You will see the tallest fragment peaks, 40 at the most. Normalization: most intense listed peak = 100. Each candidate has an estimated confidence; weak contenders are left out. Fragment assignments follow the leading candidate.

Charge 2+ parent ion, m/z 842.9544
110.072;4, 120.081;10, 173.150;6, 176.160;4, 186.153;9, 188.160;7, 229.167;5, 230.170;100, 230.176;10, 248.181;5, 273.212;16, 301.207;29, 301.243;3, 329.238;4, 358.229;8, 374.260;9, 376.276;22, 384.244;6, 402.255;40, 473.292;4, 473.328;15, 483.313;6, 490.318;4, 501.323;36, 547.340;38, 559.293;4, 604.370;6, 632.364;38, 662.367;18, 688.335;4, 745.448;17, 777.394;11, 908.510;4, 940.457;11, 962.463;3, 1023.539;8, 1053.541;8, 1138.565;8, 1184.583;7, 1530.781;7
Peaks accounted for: 376.276 = y(1) | 490.318 = y(2) | 547.340 = y(3) | 662.367 = y(4) | 777.394 = y(5) | 940.457 = y(6) | 1053.541 = y(7) | 1184.583 = y(8) | 301.207 = b(1) | 402.255 = b(2) | 501.323 = b(3) | 632.364 = b(4) | 745.448 = b(5) | 908.510 = b(6) | 1023.539 = b(7) | 1138.565 = b(8) | 473.292 = y(2)-NH3 | 384.244 = b(2)-H2O | 483.313 = b(3)-H2O | 273.212 = a(1) | 374.260 = a(2) | 473.328 = a(3) | 604.370 = a(4) | 230.170 = whole tag
First choice: [TMT6plex]-ATVMLYDDGNK[TMT6plex]
Estimated probability: 99%
Modified residues: a TMT 6/10/11-plex tag on the N-terminus and a TMT 6/10/11-plex tag on K11; Theoretical neutral mass: 1683.8908 Da; Precursor error: +2.1 ppm; Backbone bonds with an ion: 10 of 10; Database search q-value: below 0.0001; Precursor neutral mass: 1683.894 Da

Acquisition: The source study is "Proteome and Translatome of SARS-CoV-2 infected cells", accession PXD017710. The sample is from Homo sapiens. Protease used: trypsin. Mass spectrometer Q Exactive HF, fragmentation HCD.